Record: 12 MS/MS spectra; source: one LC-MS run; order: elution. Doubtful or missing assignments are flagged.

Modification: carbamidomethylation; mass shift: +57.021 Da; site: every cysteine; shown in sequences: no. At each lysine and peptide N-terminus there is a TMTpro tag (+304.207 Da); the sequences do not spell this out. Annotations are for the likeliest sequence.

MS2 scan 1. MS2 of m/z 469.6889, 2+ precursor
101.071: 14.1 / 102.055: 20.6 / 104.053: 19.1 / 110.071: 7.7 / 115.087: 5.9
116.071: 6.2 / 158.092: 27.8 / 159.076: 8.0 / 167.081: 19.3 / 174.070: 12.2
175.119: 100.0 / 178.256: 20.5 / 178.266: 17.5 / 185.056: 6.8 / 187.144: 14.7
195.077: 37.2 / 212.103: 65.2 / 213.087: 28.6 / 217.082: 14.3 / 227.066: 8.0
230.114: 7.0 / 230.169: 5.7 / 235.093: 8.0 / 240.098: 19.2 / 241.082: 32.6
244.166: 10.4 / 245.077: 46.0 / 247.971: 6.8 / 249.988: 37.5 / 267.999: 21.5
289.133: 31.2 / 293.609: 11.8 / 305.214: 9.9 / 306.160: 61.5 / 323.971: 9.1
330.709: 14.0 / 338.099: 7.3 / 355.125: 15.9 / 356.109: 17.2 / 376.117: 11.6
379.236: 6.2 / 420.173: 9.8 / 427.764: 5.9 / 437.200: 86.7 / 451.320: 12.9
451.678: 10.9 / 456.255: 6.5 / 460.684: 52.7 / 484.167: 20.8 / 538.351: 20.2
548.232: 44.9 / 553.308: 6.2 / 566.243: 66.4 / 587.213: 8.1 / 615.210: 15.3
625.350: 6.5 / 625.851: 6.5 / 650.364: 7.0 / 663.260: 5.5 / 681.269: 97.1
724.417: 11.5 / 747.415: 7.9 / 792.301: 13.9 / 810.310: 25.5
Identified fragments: -
Putative peptide: not identified

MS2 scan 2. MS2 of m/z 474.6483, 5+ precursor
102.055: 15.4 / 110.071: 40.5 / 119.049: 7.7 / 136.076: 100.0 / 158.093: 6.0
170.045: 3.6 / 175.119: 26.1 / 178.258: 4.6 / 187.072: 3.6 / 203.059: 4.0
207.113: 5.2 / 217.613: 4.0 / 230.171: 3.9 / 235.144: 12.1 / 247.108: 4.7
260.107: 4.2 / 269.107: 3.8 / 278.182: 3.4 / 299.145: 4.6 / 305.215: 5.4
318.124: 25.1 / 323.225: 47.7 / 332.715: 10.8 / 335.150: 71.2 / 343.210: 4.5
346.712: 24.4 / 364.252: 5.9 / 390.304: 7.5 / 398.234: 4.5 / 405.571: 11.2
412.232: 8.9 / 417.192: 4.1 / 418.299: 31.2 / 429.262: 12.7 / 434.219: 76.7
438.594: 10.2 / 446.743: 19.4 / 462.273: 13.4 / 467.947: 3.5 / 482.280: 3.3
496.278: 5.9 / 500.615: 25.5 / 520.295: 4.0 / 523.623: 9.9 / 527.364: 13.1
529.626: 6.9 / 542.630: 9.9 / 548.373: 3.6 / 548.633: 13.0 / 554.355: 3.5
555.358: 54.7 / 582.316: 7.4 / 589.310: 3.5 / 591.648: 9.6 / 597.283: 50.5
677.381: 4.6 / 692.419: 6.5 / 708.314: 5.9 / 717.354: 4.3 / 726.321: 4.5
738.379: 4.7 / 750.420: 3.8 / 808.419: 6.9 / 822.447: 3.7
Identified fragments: -
Putative peptide: no peptide assigned

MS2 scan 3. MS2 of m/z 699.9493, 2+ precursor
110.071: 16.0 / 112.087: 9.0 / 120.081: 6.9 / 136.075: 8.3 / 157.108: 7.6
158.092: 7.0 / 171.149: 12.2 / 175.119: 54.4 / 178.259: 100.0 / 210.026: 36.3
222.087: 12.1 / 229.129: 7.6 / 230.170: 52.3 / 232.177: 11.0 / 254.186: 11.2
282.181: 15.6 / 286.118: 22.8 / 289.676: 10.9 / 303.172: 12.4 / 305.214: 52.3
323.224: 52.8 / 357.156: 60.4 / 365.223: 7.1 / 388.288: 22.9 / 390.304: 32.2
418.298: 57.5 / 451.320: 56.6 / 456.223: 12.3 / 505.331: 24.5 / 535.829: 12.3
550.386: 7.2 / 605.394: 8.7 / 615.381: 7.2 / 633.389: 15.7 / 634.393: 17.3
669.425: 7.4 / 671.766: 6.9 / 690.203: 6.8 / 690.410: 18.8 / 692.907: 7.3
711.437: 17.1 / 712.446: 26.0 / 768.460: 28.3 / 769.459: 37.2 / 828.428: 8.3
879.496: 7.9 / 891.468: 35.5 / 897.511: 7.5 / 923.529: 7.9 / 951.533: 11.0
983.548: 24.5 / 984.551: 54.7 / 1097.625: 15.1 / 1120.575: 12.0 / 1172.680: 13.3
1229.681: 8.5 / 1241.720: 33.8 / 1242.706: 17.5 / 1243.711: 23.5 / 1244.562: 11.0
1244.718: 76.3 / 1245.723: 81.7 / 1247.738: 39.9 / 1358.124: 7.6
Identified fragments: -
Putative peptide: no confident match
Seems to contain ions of: ISQGPYK (2+, m/z 700.92): y1 (451.320) | b2 (505.331) | b3 (633.389) | b4 (690.410) | y3 (711.437) | y4 (768.460) | y6 (983.548)

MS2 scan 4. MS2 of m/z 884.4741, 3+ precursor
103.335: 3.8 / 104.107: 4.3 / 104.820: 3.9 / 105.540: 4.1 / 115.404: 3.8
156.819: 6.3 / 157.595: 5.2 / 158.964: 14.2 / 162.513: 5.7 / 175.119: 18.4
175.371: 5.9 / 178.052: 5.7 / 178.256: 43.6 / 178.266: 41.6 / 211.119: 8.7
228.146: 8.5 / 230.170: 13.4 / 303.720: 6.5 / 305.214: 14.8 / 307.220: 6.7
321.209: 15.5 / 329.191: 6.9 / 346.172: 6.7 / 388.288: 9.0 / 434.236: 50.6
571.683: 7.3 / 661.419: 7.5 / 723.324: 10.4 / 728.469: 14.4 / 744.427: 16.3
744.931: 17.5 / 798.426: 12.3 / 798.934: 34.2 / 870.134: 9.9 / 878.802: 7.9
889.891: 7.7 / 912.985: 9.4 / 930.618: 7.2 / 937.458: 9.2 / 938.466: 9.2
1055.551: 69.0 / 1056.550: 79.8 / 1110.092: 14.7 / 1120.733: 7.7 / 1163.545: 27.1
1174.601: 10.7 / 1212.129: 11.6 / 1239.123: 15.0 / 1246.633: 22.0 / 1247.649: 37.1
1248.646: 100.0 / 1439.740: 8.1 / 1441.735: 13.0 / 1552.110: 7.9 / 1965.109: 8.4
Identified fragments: -
Putative peptide: no reliable match

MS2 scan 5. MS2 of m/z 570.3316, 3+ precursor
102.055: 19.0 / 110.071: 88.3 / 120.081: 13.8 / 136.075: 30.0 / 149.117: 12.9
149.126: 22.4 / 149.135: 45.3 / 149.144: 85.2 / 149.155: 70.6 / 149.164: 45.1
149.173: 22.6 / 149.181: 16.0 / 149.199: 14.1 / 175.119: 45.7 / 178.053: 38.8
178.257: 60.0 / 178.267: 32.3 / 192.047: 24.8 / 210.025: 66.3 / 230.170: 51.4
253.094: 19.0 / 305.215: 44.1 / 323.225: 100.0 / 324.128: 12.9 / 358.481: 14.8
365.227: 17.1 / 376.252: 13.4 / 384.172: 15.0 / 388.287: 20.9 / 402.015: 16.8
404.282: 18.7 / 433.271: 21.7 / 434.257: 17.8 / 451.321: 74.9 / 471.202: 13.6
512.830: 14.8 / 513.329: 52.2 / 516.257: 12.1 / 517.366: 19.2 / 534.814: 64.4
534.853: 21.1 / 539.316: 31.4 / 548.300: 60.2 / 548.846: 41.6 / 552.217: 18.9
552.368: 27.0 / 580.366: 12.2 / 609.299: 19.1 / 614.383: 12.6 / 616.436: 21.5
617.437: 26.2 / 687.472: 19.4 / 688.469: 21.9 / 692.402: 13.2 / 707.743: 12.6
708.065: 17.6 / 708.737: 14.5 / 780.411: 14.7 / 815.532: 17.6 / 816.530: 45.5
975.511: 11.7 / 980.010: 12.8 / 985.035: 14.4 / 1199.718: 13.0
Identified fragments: -
Putative peptide: no reliable match

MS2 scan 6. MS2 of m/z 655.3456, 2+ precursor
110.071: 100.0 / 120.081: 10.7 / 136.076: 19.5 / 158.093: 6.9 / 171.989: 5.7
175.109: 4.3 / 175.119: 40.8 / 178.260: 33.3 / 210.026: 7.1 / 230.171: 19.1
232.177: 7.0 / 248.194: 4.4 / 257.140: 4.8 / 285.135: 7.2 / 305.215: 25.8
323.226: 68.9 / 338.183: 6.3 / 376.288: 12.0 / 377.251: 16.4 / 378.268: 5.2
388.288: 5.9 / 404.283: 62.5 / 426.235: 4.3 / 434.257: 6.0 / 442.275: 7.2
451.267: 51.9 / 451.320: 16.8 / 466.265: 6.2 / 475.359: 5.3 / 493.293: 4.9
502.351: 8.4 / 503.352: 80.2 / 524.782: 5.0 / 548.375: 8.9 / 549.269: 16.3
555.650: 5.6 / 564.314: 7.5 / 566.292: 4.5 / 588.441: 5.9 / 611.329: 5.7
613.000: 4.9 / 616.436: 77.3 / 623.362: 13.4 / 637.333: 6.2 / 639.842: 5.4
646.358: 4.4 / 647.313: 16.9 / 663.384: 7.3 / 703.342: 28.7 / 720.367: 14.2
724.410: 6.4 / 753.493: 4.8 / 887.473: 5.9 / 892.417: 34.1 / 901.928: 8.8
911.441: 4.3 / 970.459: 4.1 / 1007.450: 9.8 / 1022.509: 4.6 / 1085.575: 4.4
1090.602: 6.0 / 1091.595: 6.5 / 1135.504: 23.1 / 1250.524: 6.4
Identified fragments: -
Putative peptide: unidentified

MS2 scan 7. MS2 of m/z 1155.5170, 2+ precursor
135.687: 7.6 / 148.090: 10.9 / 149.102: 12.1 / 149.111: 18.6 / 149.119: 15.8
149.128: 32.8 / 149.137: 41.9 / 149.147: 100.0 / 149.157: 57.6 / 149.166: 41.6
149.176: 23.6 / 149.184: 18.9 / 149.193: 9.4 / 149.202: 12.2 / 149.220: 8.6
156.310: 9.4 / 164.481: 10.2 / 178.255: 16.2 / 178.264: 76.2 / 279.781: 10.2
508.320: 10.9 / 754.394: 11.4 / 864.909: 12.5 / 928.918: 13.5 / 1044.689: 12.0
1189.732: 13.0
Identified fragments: -
Putative peptide: no reliable match

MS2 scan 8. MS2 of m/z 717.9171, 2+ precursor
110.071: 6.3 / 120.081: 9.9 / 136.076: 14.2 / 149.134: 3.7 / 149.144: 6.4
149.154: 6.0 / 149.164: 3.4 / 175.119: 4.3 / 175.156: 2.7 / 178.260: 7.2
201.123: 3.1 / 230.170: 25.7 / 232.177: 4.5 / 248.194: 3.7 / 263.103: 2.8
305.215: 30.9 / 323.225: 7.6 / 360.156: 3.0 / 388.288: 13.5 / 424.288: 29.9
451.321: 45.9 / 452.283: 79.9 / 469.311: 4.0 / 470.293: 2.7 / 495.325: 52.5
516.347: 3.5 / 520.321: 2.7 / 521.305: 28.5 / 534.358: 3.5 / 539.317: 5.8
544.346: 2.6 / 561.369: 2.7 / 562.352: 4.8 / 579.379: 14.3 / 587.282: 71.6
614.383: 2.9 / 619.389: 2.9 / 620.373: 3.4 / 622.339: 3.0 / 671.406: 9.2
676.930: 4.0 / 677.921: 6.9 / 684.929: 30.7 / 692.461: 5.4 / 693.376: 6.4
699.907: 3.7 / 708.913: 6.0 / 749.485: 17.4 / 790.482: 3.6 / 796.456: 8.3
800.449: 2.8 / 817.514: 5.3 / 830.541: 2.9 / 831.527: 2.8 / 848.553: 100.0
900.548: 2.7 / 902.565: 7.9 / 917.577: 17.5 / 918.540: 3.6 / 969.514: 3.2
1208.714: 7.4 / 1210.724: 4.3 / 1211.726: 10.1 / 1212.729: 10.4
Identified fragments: -
Putative peptide: unknown

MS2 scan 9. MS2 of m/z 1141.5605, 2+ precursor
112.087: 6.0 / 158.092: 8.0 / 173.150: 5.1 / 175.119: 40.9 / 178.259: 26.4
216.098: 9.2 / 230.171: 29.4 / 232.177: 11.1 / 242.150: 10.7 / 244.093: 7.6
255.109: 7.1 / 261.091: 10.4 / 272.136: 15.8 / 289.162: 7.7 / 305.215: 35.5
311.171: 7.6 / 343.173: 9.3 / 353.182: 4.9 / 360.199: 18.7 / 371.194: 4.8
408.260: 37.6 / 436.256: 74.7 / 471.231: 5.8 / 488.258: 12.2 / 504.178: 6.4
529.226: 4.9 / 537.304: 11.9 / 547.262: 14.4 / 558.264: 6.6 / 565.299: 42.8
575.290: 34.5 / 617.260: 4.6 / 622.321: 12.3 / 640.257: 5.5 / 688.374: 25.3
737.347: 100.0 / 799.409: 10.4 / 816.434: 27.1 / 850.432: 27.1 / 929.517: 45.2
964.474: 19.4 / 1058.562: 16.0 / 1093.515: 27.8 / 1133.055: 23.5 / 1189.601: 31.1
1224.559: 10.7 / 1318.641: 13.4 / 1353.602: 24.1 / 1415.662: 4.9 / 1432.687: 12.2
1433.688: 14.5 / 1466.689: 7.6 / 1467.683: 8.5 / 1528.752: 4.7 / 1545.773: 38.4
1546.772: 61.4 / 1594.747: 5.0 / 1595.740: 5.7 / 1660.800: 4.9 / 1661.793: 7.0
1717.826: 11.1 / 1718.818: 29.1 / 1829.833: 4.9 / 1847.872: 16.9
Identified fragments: y1 +R (175.119) | y2 +N (289.162) | y3 +A (360.199) | y4 +Q (488.258) | y5 +S (575.290) | y6 +L (688.374) | y7 +Q (816.434) | y8 +I (929.517) | y9 +E (1058.562) | y10 +M (1189.601) | y11 +E (1318.641) | y12 +N (1432.687) | y13 +L (1545.773) | y14 +D (1660.800) | y15 +G (1717.826) | b1 +M (436.256) | b2 +E (565.299) | b3 +G (622.321) | b4 +D (737.347) | b5 +L (850.432) | b6 +N (964.474) | b7 +E (1093.515) | b8 +M (1224.559) | b9 +E (1353.602) | b10 +I (1466.689) | b11 +Q (1594.747) | y1-NH3 (158.092) | y2-NH3 (272.136) | y3-NH3 (343.173) | y4-NH3 (471.231) | y5-NH3 (558.264) | y7-NH3 (799.409) | y12-NH3 (1415.662) | y13-NH3 (1528.752) | y16-NH3 (1829.833) | a1 (408.260) | a2 (537.304) | precursor-NH3²⁺ (1133.055) | internal SQ (216.098) | internal IQ (242.150) | internal NE (244.093) | internal EM (261.091) | internal EIQ-H2O (353.182) | internal EIQ (371.194) | internal NEME (504.178) | Imm-R-NH3 (112.087) | intact tag (305.215) | y12+i (1433.688) | b10+i (1467.683) | y13+i (1546.772) | b11+i (1595.740) | y14+i (1661.793)
Putative peptide: MEGDLNEMEIQLSQANR
Confidence: 0.99
Mass error: +2.7 ppm
Matched intensity: 86%
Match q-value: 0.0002
Order taken from the database: none

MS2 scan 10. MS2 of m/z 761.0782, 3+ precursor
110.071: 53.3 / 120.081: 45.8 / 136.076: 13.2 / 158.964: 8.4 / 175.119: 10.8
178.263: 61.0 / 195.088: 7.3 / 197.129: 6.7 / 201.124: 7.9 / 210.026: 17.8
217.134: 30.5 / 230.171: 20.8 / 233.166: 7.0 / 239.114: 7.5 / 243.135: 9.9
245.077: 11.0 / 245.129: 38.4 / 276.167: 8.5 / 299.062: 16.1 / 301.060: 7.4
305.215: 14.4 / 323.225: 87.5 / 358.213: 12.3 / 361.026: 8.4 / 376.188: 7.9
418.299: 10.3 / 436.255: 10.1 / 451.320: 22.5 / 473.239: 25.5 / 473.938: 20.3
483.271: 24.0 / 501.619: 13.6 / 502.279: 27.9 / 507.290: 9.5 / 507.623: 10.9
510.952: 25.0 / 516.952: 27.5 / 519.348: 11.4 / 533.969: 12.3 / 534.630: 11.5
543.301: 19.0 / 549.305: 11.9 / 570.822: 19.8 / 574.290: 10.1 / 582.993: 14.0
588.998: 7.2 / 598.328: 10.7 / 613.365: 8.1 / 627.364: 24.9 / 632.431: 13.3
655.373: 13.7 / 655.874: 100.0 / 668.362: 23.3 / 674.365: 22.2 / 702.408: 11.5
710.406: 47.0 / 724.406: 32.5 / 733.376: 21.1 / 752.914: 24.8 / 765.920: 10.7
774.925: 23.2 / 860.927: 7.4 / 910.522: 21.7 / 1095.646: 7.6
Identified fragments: -
Putative peptide: unknown

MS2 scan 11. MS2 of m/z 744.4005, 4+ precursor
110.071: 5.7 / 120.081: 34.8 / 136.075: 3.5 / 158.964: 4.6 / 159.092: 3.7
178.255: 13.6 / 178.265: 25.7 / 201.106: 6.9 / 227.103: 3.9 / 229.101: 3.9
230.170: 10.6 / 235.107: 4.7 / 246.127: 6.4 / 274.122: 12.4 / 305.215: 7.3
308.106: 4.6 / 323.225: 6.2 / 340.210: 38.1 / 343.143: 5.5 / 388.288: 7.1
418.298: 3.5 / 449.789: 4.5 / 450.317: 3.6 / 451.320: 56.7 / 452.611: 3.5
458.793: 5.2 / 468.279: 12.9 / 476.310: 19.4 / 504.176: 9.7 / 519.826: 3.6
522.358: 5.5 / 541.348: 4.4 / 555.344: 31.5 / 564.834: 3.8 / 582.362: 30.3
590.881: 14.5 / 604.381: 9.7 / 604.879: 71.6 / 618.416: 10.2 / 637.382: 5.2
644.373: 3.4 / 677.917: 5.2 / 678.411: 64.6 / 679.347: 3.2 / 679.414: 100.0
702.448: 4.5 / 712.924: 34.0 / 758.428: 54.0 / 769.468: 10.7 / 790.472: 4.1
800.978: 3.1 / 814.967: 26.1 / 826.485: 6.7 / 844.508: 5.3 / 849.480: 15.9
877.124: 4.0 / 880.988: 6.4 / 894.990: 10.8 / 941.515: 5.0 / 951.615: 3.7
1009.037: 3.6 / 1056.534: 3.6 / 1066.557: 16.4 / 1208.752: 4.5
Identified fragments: -
Putative peptide: no confident match

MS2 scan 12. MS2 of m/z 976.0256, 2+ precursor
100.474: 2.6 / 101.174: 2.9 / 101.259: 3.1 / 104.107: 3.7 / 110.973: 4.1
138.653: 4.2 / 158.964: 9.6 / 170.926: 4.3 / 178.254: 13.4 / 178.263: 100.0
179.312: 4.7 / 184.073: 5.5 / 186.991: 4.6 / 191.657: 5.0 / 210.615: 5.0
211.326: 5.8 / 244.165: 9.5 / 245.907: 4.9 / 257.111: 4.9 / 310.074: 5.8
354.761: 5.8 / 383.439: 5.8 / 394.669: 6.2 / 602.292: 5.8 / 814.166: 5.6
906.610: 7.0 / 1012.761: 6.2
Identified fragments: -
Putative peptide: not identified

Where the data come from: Species: Mus musculus. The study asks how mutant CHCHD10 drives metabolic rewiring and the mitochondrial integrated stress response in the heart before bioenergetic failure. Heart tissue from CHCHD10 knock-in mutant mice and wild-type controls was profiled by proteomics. Sample conditions: material: heart. The sample was digested using trypsin. Fragment spectra were generated by HCD and measured on Orbitrap Fusion Lumos.